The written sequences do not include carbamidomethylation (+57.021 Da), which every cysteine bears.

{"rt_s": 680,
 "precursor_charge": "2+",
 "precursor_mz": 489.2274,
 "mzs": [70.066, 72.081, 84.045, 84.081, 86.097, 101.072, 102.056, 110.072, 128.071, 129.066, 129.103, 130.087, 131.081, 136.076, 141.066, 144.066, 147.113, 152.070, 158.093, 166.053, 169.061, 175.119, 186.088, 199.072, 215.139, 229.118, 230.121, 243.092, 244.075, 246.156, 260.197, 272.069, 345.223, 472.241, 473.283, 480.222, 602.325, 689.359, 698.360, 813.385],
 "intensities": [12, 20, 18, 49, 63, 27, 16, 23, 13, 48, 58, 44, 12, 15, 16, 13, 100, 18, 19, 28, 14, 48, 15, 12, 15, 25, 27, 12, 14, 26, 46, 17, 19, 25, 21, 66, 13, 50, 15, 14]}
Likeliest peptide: QCSEQVAR
Confidence in the match: 99%
Theoretical neutral mass: 976.4396 Da; Mass error: +0.6 ppm; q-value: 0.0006; From protein: Golgi apparatus protein 1 homolog (F14E5.2, Q19459); Residues: 1014-1021; Species: Caenorhabditis elegans; Precursor neutral mass: 976.440 Da
Marked peaks: 72.08: imm V | 84.05: imm E-H2O | 101.07: a1 | 102.06: imm E | 158.09: y1-NH3 | 175.12: y1 | 246.16: y2 | 272.07: b2-NH3 | 345.22: y3 | 473.28: y4 | 480.22: precursor-H2O++ | 602.33: y5 | 689.36: y6

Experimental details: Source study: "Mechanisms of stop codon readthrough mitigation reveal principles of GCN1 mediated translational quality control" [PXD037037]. Species listed for the study: Caenorhabditis elegans and Homo sapiens. The digest was prepared with trypsin. For these measurements the instrument was Q Exactive HF and fragmentation was done by HCD.